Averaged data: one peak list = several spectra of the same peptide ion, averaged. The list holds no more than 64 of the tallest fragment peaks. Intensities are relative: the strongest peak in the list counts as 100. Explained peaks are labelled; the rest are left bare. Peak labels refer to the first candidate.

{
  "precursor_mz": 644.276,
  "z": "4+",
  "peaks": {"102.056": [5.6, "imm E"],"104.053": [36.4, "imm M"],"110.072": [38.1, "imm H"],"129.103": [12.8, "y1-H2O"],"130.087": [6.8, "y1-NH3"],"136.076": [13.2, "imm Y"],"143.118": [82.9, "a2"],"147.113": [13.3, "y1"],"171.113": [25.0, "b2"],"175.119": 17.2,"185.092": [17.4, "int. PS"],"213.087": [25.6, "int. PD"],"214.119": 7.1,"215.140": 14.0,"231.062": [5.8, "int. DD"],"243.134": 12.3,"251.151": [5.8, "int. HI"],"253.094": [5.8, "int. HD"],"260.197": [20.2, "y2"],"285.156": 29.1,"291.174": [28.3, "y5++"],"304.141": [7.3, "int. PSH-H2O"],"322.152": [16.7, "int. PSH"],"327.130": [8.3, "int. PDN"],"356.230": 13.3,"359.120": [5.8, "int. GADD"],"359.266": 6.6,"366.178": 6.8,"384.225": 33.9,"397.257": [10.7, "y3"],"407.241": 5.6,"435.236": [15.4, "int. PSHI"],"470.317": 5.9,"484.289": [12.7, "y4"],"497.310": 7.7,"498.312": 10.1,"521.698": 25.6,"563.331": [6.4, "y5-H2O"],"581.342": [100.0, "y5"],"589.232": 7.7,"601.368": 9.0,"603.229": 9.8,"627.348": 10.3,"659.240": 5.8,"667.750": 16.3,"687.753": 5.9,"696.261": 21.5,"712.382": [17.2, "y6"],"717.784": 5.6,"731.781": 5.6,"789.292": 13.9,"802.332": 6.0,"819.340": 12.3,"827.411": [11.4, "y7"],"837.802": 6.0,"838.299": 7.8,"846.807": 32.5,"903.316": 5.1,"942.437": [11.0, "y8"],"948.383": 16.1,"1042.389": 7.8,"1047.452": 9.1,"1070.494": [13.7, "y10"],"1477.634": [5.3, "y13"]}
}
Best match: AVPDNGNYEHDYEGADDMPSHIK [0.99]
PTMs: none; Theoretical neutral mass: 2573.0765 Da; Explained intensity: 59%; Bond coverage: 11 of 22; Stretches of unproven order: A1-V2, P3-H10, D11-E13, G14-A15

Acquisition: Sample organism: Escherichia coli. Fragmentation = HCD.